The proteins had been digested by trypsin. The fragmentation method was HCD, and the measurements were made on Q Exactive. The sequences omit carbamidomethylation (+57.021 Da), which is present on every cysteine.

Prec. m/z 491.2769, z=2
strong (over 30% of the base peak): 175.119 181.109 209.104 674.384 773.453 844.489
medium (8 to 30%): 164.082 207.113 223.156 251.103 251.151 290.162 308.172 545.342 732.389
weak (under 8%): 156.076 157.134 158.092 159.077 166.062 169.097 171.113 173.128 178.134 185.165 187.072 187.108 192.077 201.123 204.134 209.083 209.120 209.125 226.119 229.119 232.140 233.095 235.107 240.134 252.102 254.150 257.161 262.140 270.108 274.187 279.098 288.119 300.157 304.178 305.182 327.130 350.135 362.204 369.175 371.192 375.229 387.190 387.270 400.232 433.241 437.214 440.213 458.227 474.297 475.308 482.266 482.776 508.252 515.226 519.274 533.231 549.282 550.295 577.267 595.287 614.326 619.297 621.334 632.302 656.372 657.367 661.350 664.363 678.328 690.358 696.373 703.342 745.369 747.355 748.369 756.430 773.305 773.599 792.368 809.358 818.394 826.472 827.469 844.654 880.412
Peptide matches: {"HAVEASIVR": "99%"}
PTMs: none | Chemical formula: C42H72N14O13 | Calculated mass: 980.5403 Da | Precursor error: -1.1 ppm | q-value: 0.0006 | Measured neutral mass: 980.539 Da
Peak annotations: 158.092 -> y1-NH3, 159.077 -> internal-AS, 171.113 -> internal-AV, 173.128 -> internal-SI-CO, 175.119 -> y1, 181.109 -> a2, 201.123 -> internal-SI, 209.104 -> b2, 229.119 -> internal-VE, 257.161 -> y2-NH3, 270.108 -> internal-EAS-H2O, 274.187 -> y2, 288.119 -> internal-EAS, 290.162 -> b3-H2O, 300.157 -> internal-AVE, 308.172 -> b3, 371.192 -> internal-AVEA, 387.190 -> internal-VEAS, 387.270 -> y3, 437.214 -> b4, 508.252 -> b5, 545.342 -> y5, 595.287 -> b6, 656.372 -> y6-H2O, 674.384 -> y6, 690.358 -> b7-H2O, 756.430 -> y7-NH3, 773.453 -> y7, 826.472 -> y8-H2O, 827.469 -> y8-NH3, 844.489 -> y8